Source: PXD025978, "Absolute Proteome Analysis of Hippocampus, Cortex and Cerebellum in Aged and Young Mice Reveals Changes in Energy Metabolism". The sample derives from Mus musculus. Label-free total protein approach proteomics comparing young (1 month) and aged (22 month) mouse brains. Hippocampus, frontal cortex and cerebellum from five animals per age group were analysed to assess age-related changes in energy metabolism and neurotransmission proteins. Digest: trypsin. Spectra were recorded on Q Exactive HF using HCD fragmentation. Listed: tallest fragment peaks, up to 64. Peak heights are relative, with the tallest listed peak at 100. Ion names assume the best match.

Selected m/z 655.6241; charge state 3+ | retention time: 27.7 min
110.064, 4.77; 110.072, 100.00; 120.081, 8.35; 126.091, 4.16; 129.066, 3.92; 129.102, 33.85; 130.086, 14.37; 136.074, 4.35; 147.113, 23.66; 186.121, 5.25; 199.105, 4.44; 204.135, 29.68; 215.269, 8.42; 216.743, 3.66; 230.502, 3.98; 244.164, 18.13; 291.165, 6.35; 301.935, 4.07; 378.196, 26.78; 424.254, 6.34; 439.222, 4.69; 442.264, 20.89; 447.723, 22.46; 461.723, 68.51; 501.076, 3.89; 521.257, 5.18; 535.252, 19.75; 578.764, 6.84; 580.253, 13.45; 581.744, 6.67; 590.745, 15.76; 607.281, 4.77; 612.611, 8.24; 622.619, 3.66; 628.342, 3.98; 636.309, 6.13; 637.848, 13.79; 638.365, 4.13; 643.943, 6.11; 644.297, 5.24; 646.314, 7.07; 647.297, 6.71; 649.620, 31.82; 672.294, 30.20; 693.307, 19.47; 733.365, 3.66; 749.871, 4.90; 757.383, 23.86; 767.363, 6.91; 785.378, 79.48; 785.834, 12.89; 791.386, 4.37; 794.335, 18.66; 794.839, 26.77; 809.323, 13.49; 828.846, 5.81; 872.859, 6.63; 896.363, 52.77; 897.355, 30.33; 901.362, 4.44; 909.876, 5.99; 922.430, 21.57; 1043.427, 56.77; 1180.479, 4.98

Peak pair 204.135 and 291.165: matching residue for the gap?
The spacing comes out at 87.030. That corresponds to serine (S), residue mass 87.032.

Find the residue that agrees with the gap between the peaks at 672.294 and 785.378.
Observed difference: 113.084. Matching residue: leucine or isoleucine (L/I). Residue mass: 113.084.

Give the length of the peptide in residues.
It contains 17 residues.

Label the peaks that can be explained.
147.113  y1 +K
204.135  y2 +G
291.165  y3 +S
378.196  y4 +S
580.253  y6 +SN(deam)
809.323  y8 +ND
896.363  y9 +S
1043.427  y10 +F
1180.479  y11 +H
590.745  y11++
647.297  y12++ +I
612.611  y16+++
672.294  b5
785.378  b6 +I
922.430  b7 +H
461.723  b7++
535.252  b8++ +F
578.764  b9++ +S
693.307  b11++ +ND
794.335  b13++ +SN(deam)
909.876  b16++ +SSG
129.102  y1-H2O
130.086  y1-NH3
581.744  y11-H2O++
767.363  b6-H2O
785.834  b13-NH3++
828.846  b14-H2O++
872.859  b15-NH3++
901.362  b16-NH3++
644.297  a5
757.383  a6
649.620  prec-H2O+++
110.072  imm H
120.081  imm F
794.839  b13++ 13C

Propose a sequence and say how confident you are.
EREEQIHFSNDSN(deam)SSGK
Reliability: 98%